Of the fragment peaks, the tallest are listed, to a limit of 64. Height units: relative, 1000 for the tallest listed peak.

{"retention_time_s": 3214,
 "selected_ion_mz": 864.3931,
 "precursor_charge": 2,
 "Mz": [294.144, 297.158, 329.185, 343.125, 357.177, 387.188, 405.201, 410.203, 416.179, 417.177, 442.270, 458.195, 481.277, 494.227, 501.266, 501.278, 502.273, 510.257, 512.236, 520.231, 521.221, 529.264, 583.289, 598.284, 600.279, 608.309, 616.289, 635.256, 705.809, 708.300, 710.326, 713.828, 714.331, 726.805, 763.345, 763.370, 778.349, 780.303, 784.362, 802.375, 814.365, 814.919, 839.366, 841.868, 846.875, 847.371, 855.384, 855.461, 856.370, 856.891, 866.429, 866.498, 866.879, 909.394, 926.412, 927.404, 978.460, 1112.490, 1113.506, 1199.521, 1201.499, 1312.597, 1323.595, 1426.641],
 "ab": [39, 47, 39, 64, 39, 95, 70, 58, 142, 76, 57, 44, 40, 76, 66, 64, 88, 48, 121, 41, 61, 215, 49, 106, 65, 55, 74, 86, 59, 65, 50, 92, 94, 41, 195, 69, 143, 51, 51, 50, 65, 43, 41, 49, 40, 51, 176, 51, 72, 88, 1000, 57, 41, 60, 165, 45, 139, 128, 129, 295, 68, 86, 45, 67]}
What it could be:
1) TAENLSWYKDDEEK - 0.99
Calculated mass: 1726.7686 Da
Source protein: Dynamin-1 (DNM1, Q05193)
Species: Homo sapiens
Termini: one end was not made by the enzyme
Residues the ladder does not order: T1-A2, E13-K14
Peak identities: 357.177 is internal ENL, 387.188 is y3-H2O, 405.201 is y3, 416.179 is b4, 501.266 is a5, 512.236 is b5-NH3, 520.231 is y4, 529.264 is b5, 598.284 is b6-H2O, 616.289 is b6, 635.256 is y5, 713.828 is y11^2, 714.331 is y11^2 13C, 726.805 is b12^2, 763.345 is y6, 778.349 is y12^2, 784.362 is b7-H2O, 802.375 is b7, 855.384 is prec-H2O^2, 909.394 is y7-NH3, 926.412 is y7, 1112.490 is y8, 1199.521 is y9, 1312.597 is y10, 1323.595 is b11, 1426.641 is y11

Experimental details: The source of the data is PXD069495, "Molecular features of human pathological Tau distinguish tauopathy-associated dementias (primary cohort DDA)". Species: Homo sapiens. The sample: material: cerebral cortex; clinical group: chronic traumatic encephalopathy; extract: sarkosyl-insoluble fraction. Digestion enzyme: trypsin. These spectra were measured on timsTOF Pro.